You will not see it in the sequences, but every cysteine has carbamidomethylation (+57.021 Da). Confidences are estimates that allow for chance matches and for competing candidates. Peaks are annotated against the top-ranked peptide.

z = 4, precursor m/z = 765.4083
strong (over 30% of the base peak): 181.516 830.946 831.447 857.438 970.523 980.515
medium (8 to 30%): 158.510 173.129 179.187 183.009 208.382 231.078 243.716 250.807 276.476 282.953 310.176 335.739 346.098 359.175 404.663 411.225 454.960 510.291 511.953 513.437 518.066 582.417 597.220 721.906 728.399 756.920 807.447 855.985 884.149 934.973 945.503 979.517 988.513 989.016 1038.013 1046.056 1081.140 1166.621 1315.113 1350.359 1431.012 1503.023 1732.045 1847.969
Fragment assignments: y2 at 310.176; y3 at 411.225; y4 at 510.291; y6 at 728.399; y7 at 857.438; y8 at 970.523; b13^2+ at 721.906; b15^2+ at 830.946; b18^2+ at 988.513; b18-H2O^2+ at 979.517; b15^2+ isotope at 831.447; b18^2+ isotope at 989.016
Sequences that fit:
* LRDLGLQPHLLADSMIDSLLEFAVTYK: 0.90
Modified residues: none | Calculated monoisotopic mass: 3057.6209 Da | Share of listed intensity explained: 33% | Backbone bonds with an ion: 9 of 26 | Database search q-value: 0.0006 | Protein match: UDP-sulfoquinovose synthase (SQD1, Q763T6) | Organism: Chlamydomonas reinhardtii | Stretches of unproven order: L1-D13, S14-M15, I16-S18, F22-A23, Y26-K27

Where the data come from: The sample was sourced from Chlamydomonas reinhardtii. Recorded for this sample: strain: CC-4422 (dhc1b-3, mt+); genotype: dhc1b-3 temperature-sensitive dynein-2 heavy chain mutant; material: cilia; treatment: 34 °C for 10 hours, in situ DSSO cross-linking; medium: Tris-acetate-phosphate (TAP); extract: DSSO cross-linked peptides, size exclusion chromatography fraction; fraction: SEC B2. Peptides were produced with trypsin as the protease. The measurements were made on Orbitrap Eclipse.